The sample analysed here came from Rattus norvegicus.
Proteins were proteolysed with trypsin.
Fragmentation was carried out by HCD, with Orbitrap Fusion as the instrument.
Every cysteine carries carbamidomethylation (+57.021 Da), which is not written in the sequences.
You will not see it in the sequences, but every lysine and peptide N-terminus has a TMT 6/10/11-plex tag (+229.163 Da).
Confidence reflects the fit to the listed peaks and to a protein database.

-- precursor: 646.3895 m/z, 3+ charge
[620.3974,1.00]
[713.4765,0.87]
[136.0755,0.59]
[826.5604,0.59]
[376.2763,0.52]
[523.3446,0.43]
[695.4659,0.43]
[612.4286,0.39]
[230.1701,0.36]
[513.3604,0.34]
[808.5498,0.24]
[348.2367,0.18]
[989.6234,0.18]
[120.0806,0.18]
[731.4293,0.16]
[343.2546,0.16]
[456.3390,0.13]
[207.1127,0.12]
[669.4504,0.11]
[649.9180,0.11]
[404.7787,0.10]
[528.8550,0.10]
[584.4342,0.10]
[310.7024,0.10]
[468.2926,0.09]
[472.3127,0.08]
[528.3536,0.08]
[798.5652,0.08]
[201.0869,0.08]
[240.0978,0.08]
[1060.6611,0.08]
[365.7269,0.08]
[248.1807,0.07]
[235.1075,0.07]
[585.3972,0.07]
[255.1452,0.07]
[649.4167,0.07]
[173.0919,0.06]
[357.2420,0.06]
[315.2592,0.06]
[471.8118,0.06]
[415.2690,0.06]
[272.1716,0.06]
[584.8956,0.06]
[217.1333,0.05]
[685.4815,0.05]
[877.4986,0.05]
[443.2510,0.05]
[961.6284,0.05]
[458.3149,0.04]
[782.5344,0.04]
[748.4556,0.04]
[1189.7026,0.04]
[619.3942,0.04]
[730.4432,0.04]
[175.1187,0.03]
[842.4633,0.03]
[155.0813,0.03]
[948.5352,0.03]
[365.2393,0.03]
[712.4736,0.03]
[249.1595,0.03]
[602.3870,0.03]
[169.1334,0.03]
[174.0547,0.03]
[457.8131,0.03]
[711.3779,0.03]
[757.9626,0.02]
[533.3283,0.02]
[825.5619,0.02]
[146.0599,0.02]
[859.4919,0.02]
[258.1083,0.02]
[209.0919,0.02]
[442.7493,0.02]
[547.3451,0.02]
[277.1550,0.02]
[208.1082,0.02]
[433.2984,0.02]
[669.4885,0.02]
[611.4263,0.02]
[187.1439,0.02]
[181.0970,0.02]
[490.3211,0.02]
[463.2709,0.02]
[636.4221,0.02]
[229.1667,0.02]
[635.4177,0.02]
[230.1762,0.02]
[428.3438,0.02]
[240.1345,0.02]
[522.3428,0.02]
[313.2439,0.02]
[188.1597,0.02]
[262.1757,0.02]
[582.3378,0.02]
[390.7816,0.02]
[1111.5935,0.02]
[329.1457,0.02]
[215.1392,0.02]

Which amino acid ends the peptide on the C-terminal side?
Lysine, symbol K.

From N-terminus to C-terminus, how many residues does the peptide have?
13 amino acid residues.

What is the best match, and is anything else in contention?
{"LLGVTLYAEQPFK": "confident, 99%"}

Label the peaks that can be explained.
{"y(3)": 620.3974, "b(5)": 713.4765, "Y immonium": 136.0755, "b(6)": 826.5604, "y(1)": 376.2763, "y(2)": 523.3446, "b(5)-H2O": 695.4659, "b(4)": 612.4286, "whole tag": 230.1701, "b(3)": 513.3604, "b(6)-H2O": 808.5498, "b(7)": 989.6234, "F immonium": 120.0806, "y(4)-NH3": 731.4293, "b(1)": 343.2546, "b(2)": 456.3390, "int. YA-CO": 207.1127, "a(4)": 584.4342, "y(3)²⁺": 310.7024, "a(6)": 798.5652, "int. AE": 201.0869, "int. EQ-H2O": 240.0978, "b(8)": 1060.6611, "int. YA": 235.1075, "int. AE-CO": 173.0919, "a(1)": 315.2592, "a(5)": 685.4815, "y(5)": 877.4986, "a(7)": 961.6284, "y(4)": 748.4556, "b(9)": 1189.7026, "y(4)-H2O": 730.4432, "y(6)": 948.5352, "int. LY-CO": 249.1595, "y(3)-H2O": 602.3870, "y(5)-H2O": 859.4919, "int. EQ": 258.1083, "int. LY": 277.1550, "int. TL-CO": 187.1439, "a(2)": 428.3438, "y(2)²⁺": 262.1757, "y(7)": 1111.5935, "int. AEQ": 329.1457, "int. TL": 215.1392}

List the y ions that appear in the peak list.
y1, y2, y3, y4, y5, y6 and y7.

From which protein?
Mitochondrial intermediate peptidase (Mipep, Q01992), residues 394 to 406.

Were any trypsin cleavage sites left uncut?
Missed sites: 0.